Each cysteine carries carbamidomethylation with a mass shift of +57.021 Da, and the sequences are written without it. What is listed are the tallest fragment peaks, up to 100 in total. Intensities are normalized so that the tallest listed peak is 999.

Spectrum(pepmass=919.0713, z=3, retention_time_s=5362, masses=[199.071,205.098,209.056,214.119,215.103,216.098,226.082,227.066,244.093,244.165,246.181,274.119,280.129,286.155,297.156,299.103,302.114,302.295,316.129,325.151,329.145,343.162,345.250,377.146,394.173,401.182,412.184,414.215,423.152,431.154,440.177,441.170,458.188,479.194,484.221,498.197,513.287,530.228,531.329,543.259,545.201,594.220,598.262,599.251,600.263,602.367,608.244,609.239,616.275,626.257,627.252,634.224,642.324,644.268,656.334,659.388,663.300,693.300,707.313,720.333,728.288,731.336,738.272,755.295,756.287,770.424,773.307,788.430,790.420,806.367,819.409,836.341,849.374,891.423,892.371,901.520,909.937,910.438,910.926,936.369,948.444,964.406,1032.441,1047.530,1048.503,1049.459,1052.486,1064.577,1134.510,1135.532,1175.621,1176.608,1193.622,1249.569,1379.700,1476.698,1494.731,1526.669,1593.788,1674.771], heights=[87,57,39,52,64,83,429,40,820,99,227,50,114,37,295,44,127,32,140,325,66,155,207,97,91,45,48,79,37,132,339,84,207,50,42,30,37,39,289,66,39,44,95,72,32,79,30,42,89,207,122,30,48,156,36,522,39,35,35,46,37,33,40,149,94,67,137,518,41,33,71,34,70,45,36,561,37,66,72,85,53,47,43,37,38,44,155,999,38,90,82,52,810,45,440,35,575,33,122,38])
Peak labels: b2 at 205.098, y2 at 244.165, b6-H2O at 634.224, y15^2 at 910.926, y9 at 1048.503, y17^2 at 1052.486, y10 at 1135.532, y13 at 1526.669
Ranking:
- GFGTCEPWFFDYISCVDKCAAPK, probability 0.90
Modified residues: only the fixed ones; Formula: C125H175N29O36S3; Theoretical neutral mass: 2754.1917 Da; Intensity explained: 4%; Cleavages seen: 7 of 22; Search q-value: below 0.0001; Source protein: Ubiquinol cytochrome c reductase subunit 6 (QCR, D8LEI8); Position in protein: 41-63; Order taken from the database: G1-F2, G3-E6, P7-W8, D11-I13, C15-A21, P22-K23
Another precursor seems to contribute: ENVDWEYLEGAWVVK, charge 2, m/z 918.94; its peaks: b2 at 244.093, y2 at 246.181, b3 at 343.162, y3 at 345.250, b4 at 458.188, y4 at 531.329, y5 at 602.367, b5 at 644.268, y6 at 659.388, b6 at 773.307, y7 at 788.430, y8 at 901.520, b7 at 936.369, b8 at 1049.459, y9 at 1064.577, y10 at 1193.622, y11 at 1379.700, y12 at 1494.731

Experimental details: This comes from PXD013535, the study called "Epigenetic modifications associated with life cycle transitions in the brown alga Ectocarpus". The sample comes from Ectocarpus siliculosus. Sample details: strain: Ec32; material: histones from isolated nuclei; extract: acid-extracted histones, SDS-PAGE gel band, protease digest. Proteolysis was carried out with trypsin. Fragmentation: HCD; instrument: Q Exactive HF-X.